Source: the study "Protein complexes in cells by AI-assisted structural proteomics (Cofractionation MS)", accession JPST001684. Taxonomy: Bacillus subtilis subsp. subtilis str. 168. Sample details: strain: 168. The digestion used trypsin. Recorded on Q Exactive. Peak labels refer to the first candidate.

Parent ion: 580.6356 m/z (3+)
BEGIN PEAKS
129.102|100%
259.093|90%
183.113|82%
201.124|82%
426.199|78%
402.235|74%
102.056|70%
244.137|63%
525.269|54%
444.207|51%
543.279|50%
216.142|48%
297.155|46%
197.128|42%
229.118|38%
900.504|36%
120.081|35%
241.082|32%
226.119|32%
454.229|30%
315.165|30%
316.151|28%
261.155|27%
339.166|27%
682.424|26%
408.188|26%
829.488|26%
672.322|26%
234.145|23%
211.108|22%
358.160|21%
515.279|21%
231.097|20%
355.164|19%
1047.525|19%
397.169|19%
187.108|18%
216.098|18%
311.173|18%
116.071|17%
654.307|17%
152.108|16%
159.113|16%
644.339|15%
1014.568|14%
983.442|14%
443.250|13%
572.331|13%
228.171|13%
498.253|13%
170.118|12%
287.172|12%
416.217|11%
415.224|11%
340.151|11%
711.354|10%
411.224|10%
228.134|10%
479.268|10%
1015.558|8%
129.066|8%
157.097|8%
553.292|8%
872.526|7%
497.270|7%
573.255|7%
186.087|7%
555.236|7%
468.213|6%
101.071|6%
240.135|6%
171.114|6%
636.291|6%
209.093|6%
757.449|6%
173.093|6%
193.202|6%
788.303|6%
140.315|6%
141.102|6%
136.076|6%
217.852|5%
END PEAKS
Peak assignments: y2 (234.15), y4 (402.24), y7 (757.45), y8 (900.50), y9++ (515.28), b5 (553.29), b7 (711.35), b9 (983.44), y1-H2O (129.10), y3-H2O (287.17), imm(Q) (101.07), imm(E) (102.06)
Ranking:
* GRNPQTGEE(me)IEIPASK, very low, 35%